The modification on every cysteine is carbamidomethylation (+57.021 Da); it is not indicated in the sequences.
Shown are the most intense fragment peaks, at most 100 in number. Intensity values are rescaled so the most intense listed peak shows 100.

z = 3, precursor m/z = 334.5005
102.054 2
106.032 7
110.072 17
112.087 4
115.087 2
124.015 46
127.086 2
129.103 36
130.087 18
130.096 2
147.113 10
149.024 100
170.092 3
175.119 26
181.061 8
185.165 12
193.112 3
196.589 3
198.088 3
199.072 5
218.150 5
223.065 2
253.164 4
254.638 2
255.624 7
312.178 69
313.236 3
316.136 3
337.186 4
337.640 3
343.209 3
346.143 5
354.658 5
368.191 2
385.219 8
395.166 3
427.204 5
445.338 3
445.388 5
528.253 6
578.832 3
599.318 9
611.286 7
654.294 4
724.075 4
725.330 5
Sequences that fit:
#1 IVNM[Oxidation]TDHR (very high, 99%)
Elemental formula: C40H68N14O14S; Precursor error: +3.6 ppm; Explained intensity: 33%; Backbone bonds with an ion: 5 of 7; Protein: ABC transporter domain-containing protein (HMPREF9195_02079, A0AA87NKK6); Neutral mass: 1000.480 Da
Identified fragments: 110.072 (imm. H) | 112.087 (imm. R-NH3) | 175.119 (y1) | 185.165 (a2) | 255.624 (y4-H2O 2+) | 312.178 (y2) | 395.166 (y6 2+) | 427.204 (y3) | 528.253 (y4) | 611.286 (y5-CH4SO) | 725.330 (y6-CH4SO)

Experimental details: The sample: material: cell pellet. Peptides were generated by digestion with trypsin. Measurements were performed with Q Exactive as the instrument.